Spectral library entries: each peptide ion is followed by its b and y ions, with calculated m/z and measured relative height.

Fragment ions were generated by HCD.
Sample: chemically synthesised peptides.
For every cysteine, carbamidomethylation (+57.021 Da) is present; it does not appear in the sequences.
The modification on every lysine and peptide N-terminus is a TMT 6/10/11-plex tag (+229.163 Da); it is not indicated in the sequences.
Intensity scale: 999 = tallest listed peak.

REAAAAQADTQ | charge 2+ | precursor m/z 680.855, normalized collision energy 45
147.076 (999) [y1]
248.124 (400) [y2]
364.716 (500) [b5++]
386.271 (100) [b1]
400.235 (420) [b6++]
464.264 (839) [b7++]
499.783 (120) [b8++]
515.314 (100) [b2]
557.296 (380) [b9++]
586.351 (90) [b3]
657.388 (220) [b4]
728.425 (370) [b5]
799.462 (440) [b6]
927.521 (150) [b7]
998.558 (30) [b8]
1113.585 (130) [b9]

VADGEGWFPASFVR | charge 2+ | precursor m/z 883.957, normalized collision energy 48
175.119 (999) [y1]
274.187 (150) [y2]
329.239 (879) [b1]
400.276 (330) [b2]
421.256 (130) [y3]
508.288 (100) [y4]
515.303 (829) [b3]
572.324 (220) [b4]
579.325 (30) [y5]
676.378 (240) [y6]
701.367 (400) [b5]
758.388 (719) [b6]
823.446 (70) [y7]
944.468 (210) [b7]
1009.525 (30) [y8]
1066.547 (120) [y9]
1091.536 (70) [b8]
1252.611 (170) [y11]
1438.675 (20) [y13]

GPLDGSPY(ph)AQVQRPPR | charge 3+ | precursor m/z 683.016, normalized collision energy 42
175.119 (579) [y1]
263.166 (130) [y4++]
272.172 (100) [y2]
287.192 (380) [b1]
327.196 (110) [y5++]
369.224 (999) [y3]
376.730 (160) [y6++]
384.244 (80) [b2]
440.759 (140) [y7++]
476.278 (120) [y8++]
497.328 (290) [b3]
525.326 (90) [y4]
612.355 (839) [b4]
646.319 (200) [y10++]
653.384 (110) [y5]
669.377 (450) [b5]
689.835 (50) [y11++]
718.346 (230) [y12++]
752.453 (80) [y6]
756.409 (779) [b6]
839.911 (40) [b13++]
880.511 (50) [y7]
880.928 (40) [y15++]
951.548 (50) [y8]
1167.528 (40) [b9]
1291.631 (50) [y10]
1435.684 (40) [y12]

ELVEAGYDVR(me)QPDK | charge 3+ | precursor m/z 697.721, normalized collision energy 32
359.213 (50) [b1]
376.276 (90) [y1]
472.297 (40) [b2]
493.303 (999) [y6++]
571.365 (50) [b3]
588.355 (80) [y3]
660.859 (20) [y9++]
688.375 (100) [b10++]
696.378 (60) [y10++]
700.408 (60) [b4]
716.414 (40) [y4]
752.404 (20) [b11++]
760.899 (30) [y11++]
771.445 (30) [b5]
810.433 (40) [y12++]
828.466 (30) [b6]
858.444 (80) [b13++]
866.975 (40) [y13++]
1106.557 (240) [b8]

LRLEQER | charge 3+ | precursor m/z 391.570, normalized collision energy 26
175.119 (999) [y1]
250.181 (130) [b2++]
304.162 (130) [y2]
306.723 (19) [b3++]
343.254 (37) [b1]
371.245 (314) [b4++]
432.220 (333) [y3]
435.274 (185) [b5++]
499.795 (833) [b6++]
561.263 (185) [y4]
674.347 (148) [y5]

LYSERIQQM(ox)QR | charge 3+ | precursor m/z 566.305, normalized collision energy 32
175.119 (892) [y1]
289.639 (18) [y4++]
303.178 (250) [y2]
343.254 (410) [b1]
353.669 (54) [y5++]
410.211 (54) [y6++]
439.750 (767) [b5++]
450.213 (161) [y3]
488.261 (464) [y7++]
496.292 (178) [b6++]
506.318 (446) [b2]
578.271 (357) [y4]
593.350 (392) [b3]
596.299 (71) [y9++]
624.351 (999) [b8++]
677.830 (410) [y10++]
697.869 (464) [b9++]
706.330 (392) [y5]
722.392 (571) [b4]
761.898 (642) [b10++]
819.414 (214) [y6]
975.515 (89) [y7]

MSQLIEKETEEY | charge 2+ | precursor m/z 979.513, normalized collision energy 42
361.211 (380) [b1]
448.243 (420) [b2]
576.301 (999) [b3]
644.889 (50) [b7++]
689.385 (839) [b4]
709.410 (120) [b8++]
759.934 (40) [b9++]
802.469 (400) [b5]
824.455 (70) [b10++]
931.512 (360) [b6]
1027.515 (140) [y6]
1156.557 (120) [y7]
1269.641 (80) [y8]
1382.725 (30) [y9]

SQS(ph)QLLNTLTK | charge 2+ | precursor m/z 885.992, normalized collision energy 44
317.202 (999) [b1]
376.276 (959) [y1]
445.261 (579) [b2]
477.323 (669) [y2]
590.407 (300) [y3]
691.455 (210) [y4]
805.498 (280) [y5]
918.582 (150) [y6]
1031.666 (70) [y7]

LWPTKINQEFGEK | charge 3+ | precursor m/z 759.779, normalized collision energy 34
343.254 (999) [b1]
376.276 (370) [y1]
505.318 (70) [y2]
529.334 (619) [b2]
542.850 (220) [b5++]
562.340 (290) [y3]
599.392 (180) [b6++]
656.413 (240) [b7++]
709.408 (330) [y4]
720.442 (200) [b8++]
727.434 (50) [b4]
775.951 (60) [y9++]
784.964 (310) [b9++]
826.475 (60) [y10++]
838.451 (120) [y5]
858.498 (70) [b10++]
875.001 (779) [y11++]
887.009 (40) [b11++]
951.530 (70) [b12++]
966.509 (70) [y6]
968.041 (400) [y12++]
1080.552 (110) [y7]
1193.636 (50) [y8]

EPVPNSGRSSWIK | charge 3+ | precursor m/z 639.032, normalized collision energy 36
359.213 (579) [b1]
376.276 (350) [y1]
456.266 (80) [b2]
489.360 (180) [y2]
531.817 (20) [y7++]
533.796 (100) [b8++]
555.334 (370) [b3]
575.333 (40) [y8++]
577.312 (20) [b9++]
620.828 (30) [b10++]
675.439 (90) [y3]
680.880 (360) [y10++]
713.867 (40) [b11++]
730.415 (40) [y11++]
762.471 (90) [y4]
766.430 (50) [b5]
770.409 (100) [b12++]
778.941 (999) [y12++]
849.503 (160) [y5]
853.462 (30) [b6]
910.483 (30) [b7]
1153.616 (10) [b9]
1360.753 (90) [y10]

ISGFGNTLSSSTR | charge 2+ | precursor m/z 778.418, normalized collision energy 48
175.119 (999) [y1]
276.167 (200) [y2]
343.254 (679) [b1]
363.199 (130) [y3]
430.286 (360) [b2]
450.231 (110) [y4]
487.308 (539) [b3]
537.263 (100) [y5]
634.376 (300) [b4]
650.347 (70) [y6]
691.398 (340) [b5]
751.394 (40) [y7]
805.441 (370) [b6]
906.488 (70) [b7]
922.459 (20) [y9]
1126.549 (20) [y11]
1213.581 (30) [y12]